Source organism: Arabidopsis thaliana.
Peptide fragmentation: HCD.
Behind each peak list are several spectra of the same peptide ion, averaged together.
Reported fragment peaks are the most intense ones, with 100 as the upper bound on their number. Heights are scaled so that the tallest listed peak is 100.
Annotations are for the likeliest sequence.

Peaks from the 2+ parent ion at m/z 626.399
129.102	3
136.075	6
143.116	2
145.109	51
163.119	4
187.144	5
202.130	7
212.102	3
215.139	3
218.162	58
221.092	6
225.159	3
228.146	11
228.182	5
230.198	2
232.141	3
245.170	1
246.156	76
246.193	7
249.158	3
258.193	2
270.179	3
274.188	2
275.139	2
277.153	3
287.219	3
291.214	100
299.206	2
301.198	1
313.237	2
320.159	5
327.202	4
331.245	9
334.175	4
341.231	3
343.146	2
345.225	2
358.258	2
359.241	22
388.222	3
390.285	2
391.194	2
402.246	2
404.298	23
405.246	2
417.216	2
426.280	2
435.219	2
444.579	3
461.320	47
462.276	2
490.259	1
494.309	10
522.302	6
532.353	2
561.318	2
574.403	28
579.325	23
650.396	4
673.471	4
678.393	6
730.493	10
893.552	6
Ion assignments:
  291.214 y(1) +K[iTRAQ4plex]
  404.298 y(2) +I
  461.320 y(3) +G
  574.403 y(4) +L
  673.471 y(5) +V
  730.493 y(6) +G
  893.552 y(7) +Y
  246.156 b(1) +[iTRAQ4plex]-T
  359.241 b(2) +I
  522.302 b(3) +Y
  579.325 b(4) +G
  678.393 b(5) +V
  274.188 y(1)-NH3
  341.231 b(2)-H2O
  561.318 b(4)-H2O
  218.162 a(1)
  331.245 a(2)
  494.309 a(3)
  650.396 a(5)
  221.092 internal YG
  249.158 internal IY-CO
  270.179 internal GVL
  277.153 internal IY
  320.159 internal YGV
  327.202 internal GVLG
  334.175 internal IYG
  136.075 imm. Y
  145.109 intact tag
Best candidate: [iTRAQ4plex]-TIYGVLGIK[iTRAQ4plex]
Assignment confidence: confident, 99%
PTMs: an iTRAQ 4-plex tag on the N-terminus and an iTRAQ 4-plex tag on K9 | Formula: C54[13C]6H102N12[15N]2O14 | Monoisotopic mass: 1250.7842 Da | Share of listed intensity explained: 84% | Bond coverage: 8 of 8 | From protein: Small ribosomal subunit protein uS3c (rps3, P56798)